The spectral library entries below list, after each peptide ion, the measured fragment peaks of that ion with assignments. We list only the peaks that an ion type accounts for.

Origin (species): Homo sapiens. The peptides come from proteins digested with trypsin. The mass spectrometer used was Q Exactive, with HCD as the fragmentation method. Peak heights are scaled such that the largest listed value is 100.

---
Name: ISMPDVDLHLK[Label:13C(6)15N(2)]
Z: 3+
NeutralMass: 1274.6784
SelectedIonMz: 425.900
peaks:
  104.054: 54  # imm(M)
  110.072: 84  # imm(H)
  137.116: 18  # y1-H2O
  155.127: 27  # y1
  173.129: 61  # a2
  201.124: 32  # b2
  268.211: 15  # y2
  314.153: 10  # b3-H2O
  405.270: 25  # y3
  472.768: 100  # y8++
  518.354: 17  # y4
  633.382: 20  # y5
  677.326: 20  # internal-PDVDLH
  732.445: 30  # y6
  847.478: 26  # y7
  944.530: 57  # y8
P(correct): 99%

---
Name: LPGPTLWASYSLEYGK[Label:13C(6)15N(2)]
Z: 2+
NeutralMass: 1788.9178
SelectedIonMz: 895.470
peaks:
  102.056: 21  # imm(E)
  136.076: 100  # imm(Y)
  137.117: 54  # y1-H2O
  155.127: 73  # y1
  159.092: 17  # imm(W)
  183.149: 37  # a2
  211.145: 32  # b2
  212.149: 58  # y2
  353.182: 19  # internal-PGPT
  375.212: 77  # y3
  448.256: 27  # b5-H2O
  466.268: 22  # b5
  504.253: 25  # y4
  704.367: 25  # y6
  838.924: 86  # y15++
  954.469: 48  # y8
  1025.508: 65  # y9
  1211.582: 78  # y10
  1268.677: 26  # b12-H2O
P(correct): 99%

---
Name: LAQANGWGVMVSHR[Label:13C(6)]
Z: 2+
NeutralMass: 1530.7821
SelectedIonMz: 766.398
peaks:
  101.071: 55  # imm(Q)
  157.133: 15  # a2
  159.092: 8  # imm(W)
  172.109: 7  # internal-AQ-CO
  181.139: 23  # y1
  185.129: 23  # b2
  200.103: 23  # internal-AQ
  271.140: 7  # internal-AQA
  285.191: 4  # a3
  313.187: 38  # b3
  314.146: 7  # internal-QAN
  318.198: 15  # y2
  384.224: 9  # b4
  388.202: 5  # y3-NH3
  405.230: 45  # y3
  481.239: 4  # b5-NH3
  504.298: 27  # y4
  538.262: 9  # b6-NH3
  566.275: 3  # y10-NH3++
  635.340: 55  # y5
  665.329: 14  # y12-H2O++
  665.826: 21  # y12-NH3++
  674.335: 8  # y12++
  701.344: 4  # y13-NH3++
  709.853: 5  # y13++
  710.359: 8  # y13++ M+1
  773.425: 4  # y7-H2O
  774.401: 5  # y7-NH3
  791.429: 100  # y7
  977.510: 37  # y8
  1034.533: 59  # y9
  1131.537: 8  # y10-NH3
  1148.572: 60  # y10
  1219.606: 48  # y11
  1330.634: 5  # y12-NH3
  1347.659: 4  # y12
  1348.654: 5  # y12 M+1
P(correct): 99%